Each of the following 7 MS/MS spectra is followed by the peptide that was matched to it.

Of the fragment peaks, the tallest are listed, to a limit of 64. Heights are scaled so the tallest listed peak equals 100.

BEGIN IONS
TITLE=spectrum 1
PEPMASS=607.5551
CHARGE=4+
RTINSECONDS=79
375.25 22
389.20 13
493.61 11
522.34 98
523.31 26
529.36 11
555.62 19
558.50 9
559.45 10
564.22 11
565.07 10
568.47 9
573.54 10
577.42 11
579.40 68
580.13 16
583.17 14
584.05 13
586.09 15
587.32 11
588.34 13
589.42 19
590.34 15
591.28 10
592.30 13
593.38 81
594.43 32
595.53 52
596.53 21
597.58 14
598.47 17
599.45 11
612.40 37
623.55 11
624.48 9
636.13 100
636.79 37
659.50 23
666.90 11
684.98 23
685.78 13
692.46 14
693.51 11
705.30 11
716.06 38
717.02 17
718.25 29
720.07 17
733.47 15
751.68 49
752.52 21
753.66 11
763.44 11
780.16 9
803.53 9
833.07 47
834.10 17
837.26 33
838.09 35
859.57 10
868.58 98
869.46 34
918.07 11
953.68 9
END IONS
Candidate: MVQAPIFHVNADDPEAVAFVTR, probability 0.90
Intensity explained: 31% | Precursor neutral mass: 2426.191 Da
Peaks accounted for: 375.25 (y3) | 522.34 (y4) | 523.31 (y4 iso1) | 593.38 (y5) | 594.43 (y5 iso1) | 692.46 (y6) | 720.07 (b13++) | 763.44 (y7) | 833.07 (b15++) | 868.58 (b16++) | 918.07 (b17++) | 953.68 (b18++)

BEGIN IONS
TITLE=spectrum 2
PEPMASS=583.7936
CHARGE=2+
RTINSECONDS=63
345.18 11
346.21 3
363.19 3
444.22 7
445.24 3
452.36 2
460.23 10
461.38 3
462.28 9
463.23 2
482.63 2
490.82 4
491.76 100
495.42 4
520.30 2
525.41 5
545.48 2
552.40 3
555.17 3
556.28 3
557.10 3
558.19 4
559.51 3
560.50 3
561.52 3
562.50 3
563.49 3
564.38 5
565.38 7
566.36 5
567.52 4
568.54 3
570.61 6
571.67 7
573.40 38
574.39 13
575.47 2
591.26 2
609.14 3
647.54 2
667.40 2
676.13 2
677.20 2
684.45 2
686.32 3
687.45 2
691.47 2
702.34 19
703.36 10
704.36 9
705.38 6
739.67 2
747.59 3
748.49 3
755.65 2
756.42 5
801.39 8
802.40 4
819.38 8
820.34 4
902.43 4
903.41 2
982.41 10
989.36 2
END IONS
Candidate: ALPEFFTADR, probability 0.90
Intensity explained: 34% | Precursor neutral mass: 1165.573 Da
Peaks accounted for: 444.22 (y4-H2O) | 462.28 (y4) | 463.23 (y4 iso1) | 491.76 (y8++) | 591.26 (y5-H2O) | 705.38 (b6) | 756.42 (y6) | 982.41 (y8)

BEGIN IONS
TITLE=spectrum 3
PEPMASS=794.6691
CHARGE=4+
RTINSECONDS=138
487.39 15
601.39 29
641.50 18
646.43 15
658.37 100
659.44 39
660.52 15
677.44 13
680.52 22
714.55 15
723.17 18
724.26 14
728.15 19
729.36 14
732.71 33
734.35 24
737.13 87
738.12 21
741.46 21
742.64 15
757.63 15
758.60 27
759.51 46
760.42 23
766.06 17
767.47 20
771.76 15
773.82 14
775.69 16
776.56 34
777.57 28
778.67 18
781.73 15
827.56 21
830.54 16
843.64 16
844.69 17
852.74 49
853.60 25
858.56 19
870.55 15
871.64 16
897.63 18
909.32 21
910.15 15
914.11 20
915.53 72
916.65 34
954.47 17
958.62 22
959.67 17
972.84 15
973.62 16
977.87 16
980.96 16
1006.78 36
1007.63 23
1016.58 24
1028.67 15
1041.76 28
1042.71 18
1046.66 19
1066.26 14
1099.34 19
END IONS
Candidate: TTTTQLLAQWSQLLGETSAVMGTVGNGLLGK, probability 0.99
Intensity explained: 37% | Precursor neutral mass: 3174.647 Da
Peaks accounted for: 487.39 (y5) | 601.39 (y6) | 646.43 (b6) | 658.37 (y7) | 659.44 (y7 iso1) | 741.46 (b7-H2O) | 757.63 (y8) | 759.51 (b7) | 760.42 (b7 iso1) | 767.47 (y16++) | 830.54 (b8) | 852.74 (y18++) | 858.56 (y9) | 915.53 (y10) | 916.65 (y10 iso1) | 958.62 (b9) | 959.67 (b9 iso1) | 1046.66 (y11)

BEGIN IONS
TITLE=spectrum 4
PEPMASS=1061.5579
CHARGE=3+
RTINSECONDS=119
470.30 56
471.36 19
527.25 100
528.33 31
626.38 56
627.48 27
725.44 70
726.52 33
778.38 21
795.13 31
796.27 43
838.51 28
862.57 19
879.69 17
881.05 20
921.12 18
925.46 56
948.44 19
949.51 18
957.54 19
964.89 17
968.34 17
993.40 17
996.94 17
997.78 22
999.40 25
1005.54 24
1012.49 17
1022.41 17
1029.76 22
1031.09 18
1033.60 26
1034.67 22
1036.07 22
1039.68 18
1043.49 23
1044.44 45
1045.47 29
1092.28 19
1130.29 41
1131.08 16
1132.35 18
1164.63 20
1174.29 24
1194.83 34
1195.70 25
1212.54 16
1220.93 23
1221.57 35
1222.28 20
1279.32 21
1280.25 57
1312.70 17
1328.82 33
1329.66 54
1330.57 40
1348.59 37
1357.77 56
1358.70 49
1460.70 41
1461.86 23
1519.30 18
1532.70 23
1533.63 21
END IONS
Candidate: IYDTSSQPLDQVLAQVQQDGASIVVGPLLK, probability 0.90
Intensity explained: 36% | Precursor neutral mass: 3181.652 Da
Peaks accounted for: 470.30 (y4) | 471.36 (y4 iso1) | 527.25 (y5) | 528.33 (y5 iso1) | 626.38 (y6) | 627.48 (y6 iso1) | 725.44 (y7) | 726.52 (y7 iso1) | 838.51 (y8) | 925.46 (y9) | 968.34 (y19++) | 1005.54 (b9) | 1194.83 (y23++) | 1279.32 (b24++) | 1328.82 (b25++) | 1460.70 (b13) | 1461.86 (b13 iso1)

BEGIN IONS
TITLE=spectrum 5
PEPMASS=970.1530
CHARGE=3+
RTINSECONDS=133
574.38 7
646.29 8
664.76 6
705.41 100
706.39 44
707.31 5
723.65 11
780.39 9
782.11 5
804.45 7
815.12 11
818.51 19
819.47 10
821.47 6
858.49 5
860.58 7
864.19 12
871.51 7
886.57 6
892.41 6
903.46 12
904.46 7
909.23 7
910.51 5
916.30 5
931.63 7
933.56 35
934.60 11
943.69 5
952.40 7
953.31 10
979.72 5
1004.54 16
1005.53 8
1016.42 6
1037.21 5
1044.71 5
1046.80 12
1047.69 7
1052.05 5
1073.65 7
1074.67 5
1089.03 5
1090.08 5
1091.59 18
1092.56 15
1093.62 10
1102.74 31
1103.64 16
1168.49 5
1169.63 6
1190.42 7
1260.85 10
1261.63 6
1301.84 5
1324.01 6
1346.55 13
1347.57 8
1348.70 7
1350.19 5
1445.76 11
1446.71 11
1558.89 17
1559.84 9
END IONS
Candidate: FNQLATEVENTVVLC[Carbamidomethyl]VSADLPFAQSR, probability 0.99
Intensity explained: 64% | Precursor neutral mass: 2907.437 Da
Peaks accounted for: 574.38 (b5) | 705.41 (y6) | 706.39 (y6 iso1) | 723.65 (b13++ or y13-H2O++) | 780.39 (b14++) | 782.11 (y14++) | 804.45 (b7) | 818.51 (y7) | 819.47 (y7 iso1) | 903.46 (b8) | 904.46 (b8 iso1) | 933.56 (y8) | 934.60 (y8 iso1) | 953.31 (b17++) | 1004.54 (y9) | 1005.53 (y9 iso1) | 1073.65 (y10-H2O) | 1074.67 (y10-H2O iso1) | 1091.59 (y10) | 1092.56 (y10 iso1) | 1102.74 (b20++) | 1346.55 (b12) | 1347.57 (b12 iso1) | 1445.76 (b13) | 1446.71 (b13 iso1) | 1558.89 (b14) | 1559.84 (b14 iso1)

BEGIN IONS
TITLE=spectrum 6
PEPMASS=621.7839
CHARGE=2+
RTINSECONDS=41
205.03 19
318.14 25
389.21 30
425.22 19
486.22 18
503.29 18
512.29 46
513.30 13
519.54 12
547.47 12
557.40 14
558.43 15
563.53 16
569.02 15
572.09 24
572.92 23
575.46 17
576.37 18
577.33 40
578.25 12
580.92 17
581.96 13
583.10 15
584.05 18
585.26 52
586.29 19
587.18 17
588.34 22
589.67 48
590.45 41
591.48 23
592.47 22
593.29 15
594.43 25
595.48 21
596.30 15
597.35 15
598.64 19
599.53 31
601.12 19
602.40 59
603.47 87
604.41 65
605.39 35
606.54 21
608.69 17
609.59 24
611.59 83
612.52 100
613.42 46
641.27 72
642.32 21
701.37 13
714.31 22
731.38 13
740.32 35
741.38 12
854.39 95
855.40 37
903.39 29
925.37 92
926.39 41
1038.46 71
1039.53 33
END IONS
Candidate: GM[Oxidation]LANVESYDK, probability 0.99
Intensity explained: 48% | Precursor neutral mass: 1241.553 Da
Peaks accounted for: 205.03 (b2) | 318.14 (b3) | 389.21 (b4) | 425.22 (y3) | 486.22 (b5-NH3) | 503.29 (b5) | 512.29 (y4) | 513.30 (y4 iso1) | 585.26 (b6-NH3) | 586.29 (b6-NH3 iso1) | 602.40 (b6) | 612.52 (precursor-H2O++) | 641.27 (y5) | 642.32 (y5 iso1) | 714.31 (b7-NH3) | 731.38 (b7) | 740.32 (y6) | 741.38 (y6 iso1) | 854.39 (y7) | 855.40 (y7 iso1) | 925.37 (y8) | 926.39 (y8 iso1) | 1038.46 (y9) | 1039.53 (y9 iso1)

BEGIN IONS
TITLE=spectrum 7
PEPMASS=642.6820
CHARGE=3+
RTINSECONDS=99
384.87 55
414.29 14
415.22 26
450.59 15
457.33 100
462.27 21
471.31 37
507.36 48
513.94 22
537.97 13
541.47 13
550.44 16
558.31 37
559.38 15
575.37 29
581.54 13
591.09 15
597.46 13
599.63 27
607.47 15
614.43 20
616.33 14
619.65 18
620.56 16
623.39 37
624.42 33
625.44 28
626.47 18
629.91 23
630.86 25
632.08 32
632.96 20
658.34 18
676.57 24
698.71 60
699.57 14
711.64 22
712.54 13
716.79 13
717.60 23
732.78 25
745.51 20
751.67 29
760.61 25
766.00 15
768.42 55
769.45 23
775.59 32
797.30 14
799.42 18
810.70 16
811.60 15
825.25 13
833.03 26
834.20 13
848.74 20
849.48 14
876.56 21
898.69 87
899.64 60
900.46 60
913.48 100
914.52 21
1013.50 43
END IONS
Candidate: MVENALLEIPAGLIEASR, probability 0.90
Intensity explained: 29% | Precursor neutral mass: 1925.024 Da
Peaks accounted for: 457.33 (y9++) | 462.27 (y4) | 507.36 (b9++) | 513.94 (y10++) | 575.37 (y5) | 658.34 (b6) | 676.57 (b13++) | 745.51 (y7) | 833.03 (b16++) | 848.74 (y16++) | 876.56 (b17++) | 913.48 (y9) | 914.52 (y9 iso1) | 1013.50 (b9)

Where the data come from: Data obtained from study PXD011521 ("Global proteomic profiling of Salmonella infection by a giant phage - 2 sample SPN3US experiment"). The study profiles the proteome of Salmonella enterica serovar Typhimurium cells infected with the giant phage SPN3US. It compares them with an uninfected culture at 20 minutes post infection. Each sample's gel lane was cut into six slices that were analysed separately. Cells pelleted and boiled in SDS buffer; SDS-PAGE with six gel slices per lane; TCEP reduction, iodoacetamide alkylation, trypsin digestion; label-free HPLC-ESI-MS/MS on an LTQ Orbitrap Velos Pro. The digesting enzyme was trypsin. Tandem mass spectra were obtained on LTQ Orbitrap Velos. Fragment masses are of low resolution, good to about 0.5 m/z.